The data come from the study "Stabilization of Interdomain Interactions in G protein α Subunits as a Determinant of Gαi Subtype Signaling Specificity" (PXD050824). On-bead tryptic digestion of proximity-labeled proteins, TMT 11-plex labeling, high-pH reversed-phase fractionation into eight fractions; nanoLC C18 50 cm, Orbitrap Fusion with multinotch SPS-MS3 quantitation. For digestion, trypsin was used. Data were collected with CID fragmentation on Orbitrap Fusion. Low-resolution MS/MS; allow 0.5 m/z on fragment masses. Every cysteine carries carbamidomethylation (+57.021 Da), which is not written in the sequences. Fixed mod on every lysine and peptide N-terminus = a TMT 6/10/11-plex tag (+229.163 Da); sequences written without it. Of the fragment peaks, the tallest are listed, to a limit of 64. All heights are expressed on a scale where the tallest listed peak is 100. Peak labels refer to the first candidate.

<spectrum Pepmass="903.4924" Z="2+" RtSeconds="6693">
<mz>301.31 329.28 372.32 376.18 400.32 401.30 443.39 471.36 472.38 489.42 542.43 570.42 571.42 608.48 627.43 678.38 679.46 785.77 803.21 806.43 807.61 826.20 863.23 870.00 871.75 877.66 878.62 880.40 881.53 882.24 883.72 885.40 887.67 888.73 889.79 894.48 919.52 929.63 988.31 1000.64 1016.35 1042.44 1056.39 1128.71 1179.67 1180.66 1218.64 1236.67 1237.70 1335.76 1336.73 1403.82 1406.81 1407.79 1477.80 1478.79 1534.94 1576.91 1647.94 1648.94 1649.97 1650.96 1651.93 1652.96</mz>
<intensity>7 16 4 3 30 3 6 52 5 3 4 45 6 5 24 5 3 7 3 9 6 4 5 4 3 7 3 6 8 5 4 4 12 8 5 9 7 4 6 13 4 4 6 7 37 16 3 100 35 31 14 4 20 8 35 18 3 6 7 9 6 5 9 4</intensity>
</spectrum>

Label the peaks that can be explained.
m/z 678.38: y6+
m/z 806.43: y7+
m/z 919.52: y8+
m/z 1179.67: y10+
m/z 1236.67: y11+
m/z 1335.76: y12+
m/z 1406.81: y13+
m/z 1477.80: y14+
m/z 329.28: b1+
m/z 400.32: b2+
m/z 471.36: b3+
m/z 570.42: b4+
m/z 627.43: b5+
m/z 887.67: b7+
m/z 1000.64: b8+
m/z 1128.71: b9+
m/z 1403.82: b12+
m/z 1534.94: b13+
m/z 1218.64: y11-H2O+
m/z 301.31: a1+
m/z 372.32: a2+
m/z 443.39: a3+
m/z 542.43: a4+
m/z 894.48: precursor-H2O++
m/z 401.30: b2+ iso1
m/z 472.38: b3+ iso1
m/z 571.42: b4+ iso1
m/z 807.61: y7+ iso1
m/z 888.73: b7+ iso1
m/z 1180.66: y10+ iso1
m/z 1237.70: y11+ iso1
m/z 1336.73: y12+ iso1
m/z 1407.79: y13+ iso1
m/z 1478.79: y14+ iso1

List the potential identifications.
VAAVGPYIQSSTMPR
Chance of being right: 99%

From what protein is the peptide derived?
Apoptosis-stimulating of p53 protein 2 (TP53BP2, Q13625), residues 344 to 358.